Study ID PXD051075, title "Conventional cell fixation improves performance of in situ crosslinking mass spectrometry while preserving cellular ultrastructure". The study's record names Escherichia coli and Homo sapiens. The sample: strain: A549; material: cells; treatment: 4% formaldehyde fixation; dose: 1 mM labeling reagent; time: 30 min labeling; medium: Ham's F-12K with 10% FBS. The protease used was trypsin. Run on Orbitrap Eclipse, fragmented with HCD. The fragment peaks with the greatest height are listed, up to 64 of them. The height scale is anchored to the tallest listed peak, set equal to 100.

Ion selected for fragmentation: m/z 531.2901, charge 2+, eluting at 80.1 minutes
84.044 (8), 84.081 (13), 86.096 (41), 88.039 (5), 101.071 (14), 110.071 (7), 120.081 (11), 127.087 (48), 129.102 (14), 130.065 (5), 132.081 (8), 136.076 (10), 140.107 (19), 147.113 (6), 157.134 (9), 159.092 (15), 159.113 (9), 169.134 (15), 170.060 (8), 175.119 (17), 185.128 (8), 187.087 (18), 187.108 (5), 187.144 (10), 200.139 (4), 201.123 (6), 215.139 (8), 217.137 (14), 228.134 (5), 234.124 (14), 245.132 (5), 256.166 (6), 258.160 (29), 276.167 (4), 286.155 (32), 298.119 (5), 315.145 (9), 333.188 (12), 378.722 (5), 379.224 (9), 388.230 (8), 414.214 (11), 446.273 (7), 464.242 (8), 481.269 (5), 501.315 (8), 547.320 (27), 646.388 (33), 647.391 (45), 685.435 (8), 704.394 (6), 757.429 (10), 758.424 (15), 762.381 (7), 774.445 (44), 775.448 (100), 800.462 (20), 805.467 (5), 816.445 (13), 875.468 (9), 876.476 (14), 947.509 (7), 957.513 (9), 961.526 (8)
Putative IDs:
1. NFDK(+56.03)LNVR | low, 40%
Measured neutral mass: 1060.566 Da
Annotated peaks: 175.119 is y1, 388.230 is y3, 501.315 is y4, 685.435 is y5, 800.462 is y6, 234.124 is a2, 86.096 is imm(L/I), 88.039 is imm(D), 120.081 is imm(F)